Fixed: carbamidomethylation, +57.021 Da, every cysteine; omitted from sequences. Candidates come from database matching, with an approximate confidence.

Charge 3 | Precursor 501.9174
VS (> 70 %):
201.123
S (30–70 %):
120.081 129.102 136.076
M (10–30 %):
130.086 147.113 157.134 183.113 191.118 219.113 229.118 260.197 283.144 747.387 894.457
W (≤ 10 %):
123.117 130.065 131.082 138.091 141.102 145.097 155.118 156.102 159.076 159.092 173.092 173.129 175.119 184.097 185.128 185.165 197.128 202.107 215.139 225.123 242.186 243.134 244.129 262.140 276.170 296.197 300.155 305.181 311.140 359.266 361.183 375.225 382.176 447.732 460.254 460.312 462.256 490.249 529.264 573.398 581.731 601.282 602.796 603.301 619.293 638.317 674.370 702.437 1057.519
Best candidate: DLAFYFKEDIDK
Assignment confidence: 99%
Calculated mass: 1502.7293 Da
Explained intensity: 76%
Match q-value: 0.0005
Protein match: Metal dependent phosphohydrolase (Cthe_0145, A3DBQ7)
Location: 32-43
Species: Acetivibrio thermocellus
Annotation: imm. F = 120.081, y1-18 = 129.102, y1-17 = 130.086, imm. Y = 136.076, y1 = 147.113, internal-LA-28 = 157.134, internal-LA = 185.128, internal-AF-28 = 191.118, a2 = 201.123, internal-AF = 219.113, b2 = 229.118, y2-18 = 244.129, y2 = 262.140, internal-FK = 276.170, internal-FY-28 = 283.144, b3 = 300.155, internal-FY = 311.140, y3 = 375.225, internal-AFY = 382.176, y7(2+) = 447.732, y4 = 490.249, y8(2+) = 529.264, y5-18 = 601.282, y9(2+) = 602.796, y9(2+) 13C = 603.301, y5 = 619.293, y10(2+) = 638.317, y6 = 747.387, y7 = 894.457, y8 = 1057.519

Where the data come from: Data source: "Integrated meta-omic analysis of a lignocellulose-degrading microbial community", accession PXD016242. Recorded for this sample: organism: SEM1b microbial consortium (Ruminiclostridium thermocellum, Coprothermobacter proteolyticus, Methanothermobacter thermautotrophicus and others); material: cells from culture; medium: spruce cellulose medium; time: 13 h. Digestion was done with trypsin. The mass spectrometer used was Q Exactive, with HCD as the fragmentation method.